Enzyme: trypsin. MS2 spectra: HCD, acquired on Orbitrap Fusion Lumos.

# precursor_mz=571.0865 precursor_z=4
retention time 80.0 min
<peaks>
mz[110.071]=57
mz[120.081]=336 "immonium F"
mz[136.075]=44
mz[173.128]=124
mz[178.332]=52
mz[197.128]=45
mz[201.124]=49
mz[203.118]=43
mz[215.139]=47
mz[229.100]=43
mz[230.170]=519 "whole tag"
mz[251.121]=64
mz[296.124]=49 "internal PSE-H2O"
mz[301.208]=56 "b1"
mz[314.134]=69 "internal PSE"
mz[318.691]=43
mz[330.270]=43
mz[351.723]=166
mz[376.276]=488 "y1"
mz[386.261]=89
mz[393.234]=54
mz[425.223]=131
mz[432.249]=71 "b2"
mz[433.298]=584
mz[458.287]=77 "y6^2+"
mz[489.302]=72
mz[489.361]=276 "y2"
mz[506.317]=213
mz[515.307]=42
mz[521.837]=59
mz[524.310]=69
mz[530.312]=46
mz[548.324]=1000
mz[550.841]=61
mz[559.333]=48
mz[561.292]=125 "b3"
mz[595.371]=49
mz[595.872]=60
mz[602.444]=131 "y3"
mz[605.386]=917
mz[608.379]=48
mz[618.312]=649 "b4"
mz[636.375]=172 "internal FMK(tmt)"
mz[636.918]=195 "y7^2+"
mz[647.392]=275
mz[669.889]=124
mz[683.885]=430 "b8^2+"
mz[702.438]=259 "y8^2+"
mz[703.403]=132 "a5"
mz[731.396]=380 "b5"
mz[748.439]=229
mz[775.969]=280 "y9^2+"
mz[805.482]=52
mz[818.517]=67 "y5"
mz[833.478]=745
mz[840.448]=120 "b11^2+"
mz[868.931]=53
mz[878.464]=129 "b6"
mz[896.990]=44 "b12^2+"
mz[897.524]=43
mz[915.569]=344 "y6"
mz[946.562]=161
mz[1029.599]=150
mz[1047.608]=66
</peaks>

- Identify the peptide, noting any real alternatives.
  {"(tmt)-AMEGIFMK(tmt)PSELLK(tmt)": "99%"}

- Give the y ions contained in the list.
  y1, y2, y3, y5, y6, y7, y8 and y9.

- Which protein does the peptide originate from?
  Stromal cell-derived factor 2 (SDF2, Q99470), residues 190 to 203.

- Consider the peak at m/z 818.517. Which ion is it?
  For m/z 818.517, the assignment is y5: the last 5 residues (SELLK), charge 1+.